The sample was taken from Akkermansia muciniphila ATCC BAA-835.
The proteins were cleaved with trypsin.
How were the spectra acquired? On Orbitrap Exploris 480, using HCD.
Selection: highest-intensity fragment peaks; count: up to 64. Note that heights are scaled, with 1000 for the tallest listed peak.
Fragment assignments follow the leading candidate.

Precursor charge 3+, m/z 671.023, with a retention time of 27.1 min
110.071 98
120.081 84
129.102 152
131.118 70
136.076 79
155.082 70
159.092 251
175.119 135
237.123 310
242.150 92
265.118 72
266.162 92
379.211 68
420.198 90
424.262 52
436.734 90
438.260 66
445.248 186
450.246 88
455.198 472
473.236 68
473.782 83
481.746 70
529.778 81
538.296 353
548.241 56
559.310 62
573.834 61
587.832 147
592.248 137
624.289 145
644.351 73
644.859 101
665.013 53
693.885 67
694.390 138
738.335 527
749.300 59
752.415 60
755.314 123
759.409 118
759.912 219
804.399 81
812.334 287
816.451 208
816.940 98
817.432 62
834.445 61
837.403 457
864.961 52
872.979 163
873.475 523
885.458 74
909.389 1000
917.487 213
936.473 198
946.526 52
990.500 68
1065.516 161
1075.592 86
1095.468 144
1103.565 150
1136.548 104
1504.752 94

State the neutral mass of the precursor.
The calculation (m/z − 1.00728) × 3 returns 2010.047 Da.

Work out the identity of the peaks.
175.119  y1
450.246  y3
624.289  y4
738.335  y5
837.403  y6
936.473  y7
1065.516  y8
1136.548  y9
1504.752  y13
816.940  y14²⁺
885.458  y15²⁺
242.150  b2
379.211  b3
438.260  b8²⁺
473.782  b9²⁺
1075.592  b10
538.296  b10²⁺
587.832  b11²⁺
694.390  b13²⁺
644.351  b6-NH3
529.778  b10-NH3²⁺
665.013  parent-H2O³⁺
110.071  immonium H
120.081  immonium F

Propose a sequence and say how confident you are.
IQHKPGTLAEVVNC[+71.0371]FQR [probable]

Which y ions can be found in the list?
y1, y3, y4, y5, y6, y7, y8, y9, y13, y14 and y15.